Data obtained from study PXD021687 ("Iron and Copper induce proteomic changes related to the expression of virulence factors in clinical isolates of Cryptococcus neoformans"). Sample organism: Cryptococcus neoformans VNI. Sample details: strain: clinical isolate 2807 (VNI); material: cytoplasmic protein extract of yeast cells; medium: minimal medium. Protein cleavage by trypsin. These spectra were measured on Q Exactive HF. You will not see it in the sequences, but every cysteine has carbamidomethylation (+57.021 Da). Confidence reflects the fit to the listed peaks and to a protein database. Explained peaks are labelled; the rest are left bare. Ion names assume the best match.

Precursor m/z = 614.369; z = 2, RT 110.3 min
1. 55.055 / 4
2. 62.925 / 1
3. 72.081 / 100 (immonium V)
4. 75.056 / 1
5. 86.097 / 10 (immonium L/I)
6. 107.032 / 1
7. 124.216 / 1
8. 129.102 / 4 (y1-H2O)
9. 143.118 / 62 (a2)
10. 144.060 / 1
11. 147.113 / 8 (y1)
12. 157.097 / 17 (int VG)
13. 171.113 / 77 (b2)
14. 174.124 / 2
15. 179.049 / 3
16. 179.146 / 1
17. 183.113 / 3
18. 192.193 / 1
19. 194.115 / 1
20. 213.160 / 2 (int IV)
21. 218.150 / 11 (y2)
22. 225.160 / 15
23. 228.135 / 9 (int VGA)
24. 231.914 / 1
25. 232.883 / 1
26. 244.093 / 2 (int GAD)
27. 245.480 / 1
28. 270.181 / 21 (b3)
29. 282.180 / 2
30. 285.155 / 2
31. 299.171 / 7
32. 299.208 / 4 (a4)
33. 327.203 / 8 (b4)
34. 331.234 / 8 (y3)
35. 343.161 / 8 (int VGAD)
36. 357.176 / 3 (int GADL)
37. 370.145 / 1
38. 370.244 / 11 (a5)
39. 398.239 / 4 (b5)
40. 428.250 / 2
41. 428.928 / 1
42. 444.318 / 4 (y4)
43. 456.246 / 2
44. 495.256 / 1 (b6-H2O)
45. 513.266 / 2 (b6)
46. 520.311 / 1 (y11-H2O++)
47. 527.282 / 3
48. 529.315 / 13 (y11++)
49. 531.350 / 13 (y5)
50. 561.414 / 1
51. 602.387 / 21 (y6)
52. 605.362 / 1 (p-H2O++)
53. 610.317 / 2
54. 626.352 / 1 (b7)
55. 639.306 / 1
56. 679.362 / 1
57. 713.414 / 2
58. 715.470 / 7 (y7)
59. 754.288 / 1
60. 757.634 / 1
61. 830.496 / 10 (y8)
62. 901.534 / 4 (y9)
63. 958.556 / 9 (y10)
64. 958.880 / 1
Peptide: GIVGADLASILAK
How sure: 0.99
Other contenders: none close
Modifications: none
Elemental formula: C55H98N14O17
Monoisotopic mass: 1226.7234 Da
Share of listed intensity explained: 86%
Protein match: Large subunit ribosomal protein L24e (CNAG_03283, J9VQI0)
Species: Cryptococcus neoformans
Neutral mass: 1226.723 Da
Order taken from the database: G1-I2